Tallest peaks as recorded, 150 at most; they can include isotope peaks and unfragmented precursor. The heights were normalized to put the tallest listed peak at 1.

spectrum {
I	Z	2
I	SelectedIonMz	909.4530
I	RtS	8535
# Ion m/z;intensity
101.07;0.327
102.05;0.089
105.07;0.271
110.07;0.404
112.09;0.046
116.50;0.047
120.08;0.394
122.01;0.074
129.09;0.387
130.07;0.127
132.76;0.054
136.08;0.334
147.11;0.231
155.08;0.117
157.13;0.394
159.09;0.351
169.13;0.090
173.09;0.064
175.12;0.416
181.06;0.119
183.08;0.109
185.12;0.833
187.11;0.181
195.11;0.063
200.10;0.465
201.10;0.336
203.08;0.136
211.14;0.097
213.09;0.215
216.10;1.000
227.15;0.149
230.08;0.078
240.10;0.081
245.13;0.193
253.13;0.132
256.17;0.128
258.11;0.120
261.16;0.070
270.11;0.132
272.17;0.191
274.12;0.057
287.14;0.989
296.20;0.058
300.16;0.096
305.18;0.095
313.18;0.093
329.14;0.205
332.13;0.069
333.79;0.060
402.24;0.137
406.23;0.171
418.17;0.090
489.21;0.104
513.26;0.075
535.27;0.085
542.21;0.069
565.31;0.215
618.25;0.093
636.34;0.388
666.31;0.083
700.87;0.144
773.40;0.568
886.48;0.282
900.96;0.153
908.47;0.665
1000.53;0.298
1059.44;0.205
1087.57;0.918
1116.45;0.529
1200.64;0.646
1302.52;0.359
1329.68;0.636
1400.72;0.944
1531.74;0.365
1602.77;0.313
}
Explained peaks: y1 175.12; y3 402.24; y4 565.31; y5 636.34; y6 773.40; y7 886.48; y8 1000.53; y9 1087.57; y10 1200.64; y11 1329.68; y12 1400.72; y12++ 700.87; y13 1531.74; y14 1602.77; b2 216.10; b3 287.14; b4 418.17; b5 489.21; b6 618.25; y9-H2O++ 535.27; b3-NH3 270.11; int QA 200.10; int AM 203.08; int AMA 274.12; int MAE 332.13; Imm-Q 101.07; Imm-H 110.07; Imm-Y 136.08
Proposed sequence: SQAMAELSNLHAYNLR, firm
Mods: none; Precursor error: +1.3 ppm; Cleavages seen: 13 of 15; Source protein: Hemoglobin subunit alpha-D (HBAD, P02001); Taxon: Gallus gallus

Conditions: The sample is from Gallus gallus. Conditions of this sample: strain: specific-pathogen-free White Leghorn; material: spleen; time: 4 days post-infection. Proteins were proteolysed with trypsin. The instrument was Q Exactive.